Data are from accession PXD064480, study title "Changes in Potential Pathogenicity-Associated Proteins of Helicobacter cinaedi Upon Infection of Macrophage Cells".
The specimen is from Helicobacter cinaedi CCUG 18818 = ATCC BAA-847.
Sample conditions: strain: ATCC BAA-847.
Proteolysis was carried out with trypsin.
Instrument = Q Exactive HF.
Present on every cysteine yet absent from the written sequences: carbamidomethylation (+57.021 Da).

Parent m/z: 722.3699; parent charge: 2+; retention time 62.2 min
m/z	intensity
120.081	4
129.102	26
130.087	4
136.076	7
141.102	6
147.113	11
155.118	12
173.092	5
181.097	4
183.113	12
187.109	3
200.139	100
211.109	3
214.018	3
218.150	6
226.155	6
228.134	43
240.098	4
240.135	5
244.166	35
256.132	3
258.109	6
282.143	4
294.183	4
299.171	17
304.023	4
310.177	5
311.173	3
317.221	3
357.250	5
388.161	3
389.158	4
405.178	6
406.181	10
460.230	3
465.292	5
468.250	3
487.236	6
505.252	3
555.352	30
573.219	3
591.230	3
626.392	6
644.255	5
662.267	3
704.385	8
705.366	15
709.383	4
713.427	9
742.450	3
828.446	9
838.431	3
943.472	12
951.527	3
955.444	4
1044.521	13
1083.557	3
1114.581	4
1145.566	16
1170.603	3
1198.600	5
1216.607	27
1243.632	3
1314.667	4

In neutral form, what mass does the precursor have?
(m/z − 1.00728) × 2 = 1442.725 Da.

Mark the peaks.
{"147.113": "y1", "244.166": "y2", "357.250": "y3", "555.352": "y5", "626.392": "y6", "828.446": "y8", "943.472": "y9", "1044.521": "y10", "1145.566": "y11", "1216.607": "y12", "228.134": "b2", "299.171": "b3", "129.102": "y1-H2O", "130.087": "y1-NH3", "226.155": "y2-H2O", "1198.600": "y12-H2O", "211.109": "b2-NH3", "282.143": "b3-NH3", "200.139": "a2", "173.092": "int AT"}

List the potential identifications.
NIATTDDSAPTLPK 0.99